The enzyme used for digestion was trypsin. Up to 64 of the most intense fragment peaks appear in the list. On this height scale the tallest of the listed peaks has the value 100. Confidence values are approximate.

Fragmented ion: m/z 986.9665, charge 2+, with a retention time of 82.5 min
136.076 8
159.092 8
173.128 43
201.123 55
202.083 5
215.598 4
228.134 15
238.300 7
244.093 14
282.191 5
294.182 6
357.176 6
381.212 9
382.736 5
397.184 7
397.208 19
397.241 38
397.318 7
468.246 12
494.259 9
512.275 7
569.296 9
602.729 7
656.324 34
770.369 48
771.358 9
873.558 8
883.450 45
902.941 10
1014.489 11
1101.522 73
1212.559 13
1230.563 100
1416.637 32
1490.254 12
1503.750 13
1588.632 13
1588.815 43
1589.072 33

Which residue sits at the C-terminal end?
It is lysine (K).

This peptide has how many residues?
Residue count: 17.

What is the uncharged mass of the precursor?
With 1.00728 as the proton mass, (m/z − 1.00728) × 2 = 1971.918 Da.

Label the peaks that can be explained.
294.182: y2 +FK; 381.212: y3 +S; 468.246: y4 +S; 569.296: y5 +T; 656.324: y6 +S; 770.369: y7 +N; 883.450: y8 +L; 1014.489: y9 +M; 1101.522: y10 +S; 1230.563: y11 +E; 1416.637: y12 +W; 201.123: b2 +SL; 1212.559: y11-H2O; 173.128: a2; 202.083: internal NS; 228.134: internal LN; 244.093: internal NE; 357.176: internal LNE; 159.092: immonium W

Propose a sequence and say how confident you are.
- SLLNEWESMLNSTSSFK (confidence 99%)